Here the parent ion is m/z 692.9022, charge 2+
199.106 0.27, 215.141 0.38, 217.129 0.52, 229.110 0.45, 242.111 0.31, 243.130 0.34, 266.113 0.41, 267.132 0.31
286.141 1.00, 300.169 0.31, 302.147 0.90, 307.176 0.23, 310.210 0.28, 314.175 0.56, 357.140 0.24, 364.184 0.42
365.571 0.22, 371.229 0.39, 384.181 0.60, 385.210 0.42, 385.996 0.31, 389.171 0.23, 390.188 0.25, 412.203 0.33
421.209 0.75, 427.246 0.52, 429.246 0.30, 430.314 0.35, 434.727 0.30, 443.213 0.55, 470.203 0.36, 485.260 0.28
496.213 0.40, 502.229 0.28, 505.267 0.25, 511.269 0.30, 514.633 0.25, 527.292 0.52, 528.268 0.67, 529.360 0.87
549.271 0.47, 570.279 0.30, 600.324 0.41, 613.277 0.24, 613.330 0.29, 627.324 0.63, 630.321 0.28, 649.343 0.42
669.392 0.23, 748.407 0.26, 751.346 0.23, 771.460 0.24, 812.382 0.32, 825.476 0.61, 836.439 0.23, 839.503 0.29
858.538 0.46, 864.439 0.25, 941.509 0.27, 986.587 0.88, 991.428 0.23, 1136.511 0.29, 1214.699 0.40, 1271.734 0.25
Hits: {"IGDLQSEIVGLLK": "99%"}
Chemical formula: C62H109N15O20
Calculated mass: 1383.7973 Da
Intensity explained: 17%
Measured neutral mass: 1383.790 Da
Residues whose order the peaks leave open: S6-I8, V9-K13
Assignments:
b3	286.141
b5	527.292
y5	529.360
y8	858.538
y9	986.587
y11	1214.699
y12	1271.734

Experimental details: organism=Rattus norvegicus. Conditions of this sample: strain: Sprague-Dawley; material: liver tissue. Enzyme: trypsin. The data come from impact II.